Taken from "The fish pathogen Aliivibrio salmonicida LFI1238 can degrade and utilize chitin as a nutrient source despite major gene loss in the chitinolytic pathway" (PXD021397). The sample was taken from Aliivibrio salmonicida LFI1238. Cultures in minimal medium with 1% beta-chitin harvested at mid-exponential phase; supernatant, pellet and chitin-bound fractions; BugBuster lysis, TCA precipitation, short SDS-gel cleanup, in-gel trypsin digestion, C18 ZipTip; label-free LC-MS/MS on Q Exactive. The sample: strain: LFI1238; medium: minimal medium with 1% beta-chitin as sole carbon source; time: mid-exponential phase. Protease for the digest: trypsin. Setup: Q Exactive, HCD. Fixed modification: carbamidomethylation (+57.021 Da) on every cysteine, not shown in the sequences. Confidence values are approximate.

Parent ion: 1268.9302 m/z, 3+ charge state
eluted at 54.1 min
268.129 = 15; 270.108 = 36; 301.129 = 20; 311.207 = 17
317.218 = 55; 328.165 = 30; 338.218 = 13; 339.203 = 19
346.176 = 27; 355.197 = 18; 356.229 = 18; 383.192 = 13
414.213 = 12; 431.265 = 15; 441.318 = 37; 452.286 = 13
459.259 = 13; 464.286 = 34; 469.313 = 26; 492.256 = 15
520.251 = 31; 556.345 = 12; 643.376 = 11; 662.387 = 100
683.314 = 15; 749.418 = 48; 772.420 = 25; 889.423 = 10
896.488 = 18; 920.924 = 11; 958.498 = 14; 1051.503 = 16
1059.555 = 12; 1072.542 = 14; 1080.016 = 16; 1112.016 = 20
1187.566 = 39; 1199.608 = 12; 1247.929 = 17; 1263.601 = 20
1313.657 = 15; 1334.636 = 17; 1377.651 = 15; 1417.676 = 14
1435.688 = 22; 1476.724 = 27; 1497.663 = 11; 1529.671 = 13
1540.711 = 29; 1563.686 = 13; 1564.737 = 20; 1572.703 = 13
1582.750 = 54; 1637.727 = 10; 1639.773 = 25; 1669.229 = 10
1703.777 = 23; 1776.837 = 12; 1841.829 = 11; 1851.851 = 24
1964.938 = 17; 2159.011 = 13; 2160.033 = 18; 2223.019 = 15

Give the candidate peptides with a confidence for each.
KLNISSEWNDFTFPGDIHYYNGM[Oxidation]YFSPTFIGK - very high

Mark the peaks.
270.108 internal PGD, 301.129 internal WN, 317.218 y3, 328.165 internal TFP-H2O, 338.218 b3-H2O, 339.203 b3-NH3, 346.176 internal TFP, 356.229 b3, 383.192 internal PGDI, 414.213 internal IHY, 441.318 a4, 452.286 b4-NH3, 459.259 internal PTFI, 464.286 y4, 469.313 b4, 520.251 internal PGDIH, 556.345 b5, 643.376 b6, 662.387 y6, 683.314 internal PGDIHY, 749.418 y7, 772.420 b7, 896.488 y8, 920.924 y15++, 958.498 b8, 1051.503 b18++, 1059.555 y9, 1072.542 b9, 1080.016 y19-CH4SO++, 1112.016 y19++, 1187.566 b10, 1199.608 y11-CH4SO, 1263.601 y11, 1313.657 y12-CH4SO, 1334.636 b11, 1377.651 y12, 1417.676 b12-H2O, 1435.688 b12, 1476.724 y13-CH4SO, 1540.711 y13, 1563.686 b26-NH3++, 1564.737 b13-H2O, 1572.703 y26-H2O++, 1582.750 b13, 1639.773 y14-CH4SO, 1703.777 y14, 1776.837 y15-CH4SO, 1851.851 b16, 1964.938 b17, 2159.011 y19-CH4SO, 2223.019 y19

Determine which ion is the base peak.
m/z 662.387 corresponds to y6, i.e. the last 6 residues (PTFIGK), charge 1+.